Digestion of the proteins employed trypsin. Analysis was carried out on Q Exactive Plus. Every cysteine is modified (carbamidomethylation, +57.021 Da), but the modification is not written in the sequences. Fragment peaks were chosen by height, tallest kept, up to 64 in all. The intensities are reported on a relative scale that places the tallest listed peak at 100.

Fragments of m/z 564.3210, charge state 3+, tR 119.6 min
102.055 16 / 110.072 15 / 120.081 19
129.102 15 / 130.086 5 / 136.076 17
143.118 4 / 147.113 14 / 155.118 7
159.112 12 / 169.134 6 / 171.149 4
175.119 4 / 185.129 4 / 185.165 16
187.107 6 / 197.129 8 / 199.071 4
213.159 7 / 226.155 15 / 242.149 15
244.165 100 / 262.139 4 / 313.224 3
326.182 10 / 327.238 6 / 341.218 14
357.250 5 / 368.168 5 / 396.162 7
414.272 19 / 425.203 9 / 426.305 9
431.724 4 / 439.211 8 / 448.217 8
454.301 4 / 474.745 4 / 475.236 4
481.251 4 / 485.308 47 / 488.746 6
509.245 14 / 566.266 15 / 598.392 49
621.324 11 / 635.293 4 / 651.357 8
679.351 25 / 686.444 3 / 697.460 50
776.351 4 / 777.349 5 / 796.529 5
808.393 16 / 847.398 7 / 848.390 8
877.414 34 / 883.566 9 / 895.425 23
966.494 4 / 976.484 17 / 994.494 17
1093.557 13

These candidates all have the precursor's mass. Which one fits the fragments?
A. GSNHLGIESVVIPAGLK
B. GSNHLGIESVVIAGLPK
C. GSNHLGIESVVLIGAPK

Answer: B

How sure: 0.99
Labelled peaks: imm(E) = 102.055 | imm(H) = 110.072 | y1-H2O = 129.102 | y1-NH3 = 130.086 | y1 = 147.113 | internal SV-CO = 159.112 | internal IA = 185.129 | internal VI-CO = 185.165 | internal SV = 187.107 | internal VI = 213.159 | y2-H2O = 226.155 | internal IAG = 242.149 | y2 = 244.165 | internal VIAG = 341.218 | y3 = 357.250 | a4 = 368.168 | b4 = 396.162 | y4 = 414.272 | b9-H2O 2+ = 439.211 | b9 2+ = 448.217 | a5 = 481.251 | y5 = 485.308 | b10-H2O 2+ = 488.746 | b5 = 509.245 | b6 = 566.266 | y6 = 598.392 | a7 = 651.357 | b7 = 679.351 | y7 = 697.460 | y8 = 796.529 | b8 = 808.393 | b9-H2O = 877.414 | y9 = 883.566 | b9 = 895.425 | a10 = 966.494 | b10-H2O = 976.484 | b10 = 994.494 | b11 = 1093.557